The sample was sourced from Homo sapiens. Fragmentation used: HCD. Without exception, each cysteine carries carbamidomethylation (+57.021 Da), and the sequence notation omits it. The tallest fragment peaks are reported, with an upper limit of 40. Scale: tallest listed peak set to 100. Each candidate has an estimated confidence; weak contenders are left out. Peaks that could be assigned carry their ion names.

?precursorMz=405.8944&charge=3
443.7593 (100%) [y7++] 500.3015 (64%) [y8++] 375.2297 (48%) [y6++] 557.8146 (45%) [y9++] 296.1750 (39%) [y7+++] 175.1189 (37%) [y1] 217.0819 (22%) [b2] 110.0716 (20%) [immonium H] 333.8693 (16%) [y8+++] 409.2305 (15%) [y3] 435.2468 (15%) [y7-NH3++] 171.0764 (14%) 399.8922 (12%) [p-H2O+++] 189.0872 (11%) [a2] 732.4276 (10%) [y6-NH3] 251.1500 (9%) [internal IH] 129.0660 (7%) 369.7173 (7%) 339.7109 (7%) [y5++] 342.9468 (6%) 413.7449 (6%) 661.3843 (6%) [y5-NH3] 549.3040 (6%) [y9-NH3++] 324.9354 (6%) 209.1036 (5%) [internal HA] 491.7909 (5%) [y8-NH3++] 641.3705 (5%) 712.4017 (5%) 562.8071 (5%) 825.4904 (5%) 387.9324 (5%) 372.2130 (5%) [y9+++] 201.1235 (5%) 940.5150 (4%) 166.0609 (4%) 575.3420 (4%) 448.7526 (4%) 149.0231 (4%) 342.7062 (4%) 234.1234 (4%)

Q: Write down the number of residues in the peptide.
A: 10 residues.

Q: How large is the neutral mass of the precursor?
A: Neutral mass = 3 × (m/z − 1.00728) = 1214.661 Da.

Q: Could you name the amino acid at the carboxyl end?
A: Arginine [R].

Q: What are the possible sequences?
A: TDIHALRPHR
Posterior probability: 99%
Alternative assignments: none found